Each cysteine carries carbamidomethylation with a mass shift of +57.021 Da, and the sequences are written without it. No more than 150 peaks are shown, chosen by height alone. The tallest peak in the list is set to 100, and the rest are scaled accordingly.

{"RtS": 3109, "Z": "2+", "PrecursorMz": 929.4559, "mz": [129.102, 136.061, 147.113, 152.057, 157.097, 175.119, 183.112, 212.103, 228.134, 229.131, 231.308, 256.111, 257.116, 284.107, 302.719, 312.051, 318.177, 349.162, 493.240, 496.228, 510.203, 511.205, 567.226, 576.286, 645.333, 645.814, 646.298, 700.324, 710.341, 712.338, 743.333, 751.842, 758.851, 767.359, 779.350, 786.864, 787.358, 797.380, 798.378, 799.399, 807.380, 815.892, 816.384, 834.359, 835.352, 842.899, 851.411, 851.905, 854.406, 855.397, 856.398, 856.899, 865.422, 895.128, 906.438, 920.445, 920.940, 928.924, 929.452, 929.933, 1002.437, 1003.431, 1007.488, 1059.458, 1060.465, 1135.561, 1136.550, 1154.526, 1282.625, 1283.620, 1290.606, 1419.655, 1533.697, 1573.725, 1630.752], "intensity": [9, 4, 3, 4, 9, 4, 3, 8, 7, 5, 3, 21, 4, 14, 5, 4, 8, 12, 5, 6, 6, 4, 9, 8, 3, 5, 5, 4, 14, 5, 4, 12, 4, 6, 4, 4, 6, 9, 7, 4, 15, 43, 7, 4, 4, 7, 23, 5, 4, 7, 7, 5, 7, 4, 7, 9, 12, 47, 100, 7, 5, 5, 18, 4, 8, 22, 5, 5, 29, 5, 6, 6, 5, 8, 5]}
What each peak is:
147.113	y1
906.438	y8
1007.488	y9
1135.561	y10
1282.625	y11
1419.655	y12
710.341	y12^2
1533.697	y13
767.359	y13^2
1630.752	y14
815.892	y14^2
157.097	b2
228.134	b3
576.286	b6
851.411	b8
758.851	y13-NH3^2
807.380	y14-NH3^2
842.899	y15-NH3^2
129.102	a2
920.445	p-H2O^2
920.940	p-NH3^2
929.452	p^2
212.103	internal PN
349.162	internal PNH
496.228	internal PNHF
1283.620	y11 13C
Likeliest peptide: GVAPNHFQTSAGN[+0.9840]CLRK 80%
Precursor neutral mass: 1856.897 Da

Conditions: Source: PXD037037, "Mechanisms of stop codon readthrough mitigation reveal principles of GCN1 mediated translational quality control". Species listed for the study: Caenorhabditis elegans and Homo sapiens. Proteins were proteolysed with trypsin. Recorded with HCD fragmentation (instrument: Q Exactive HF).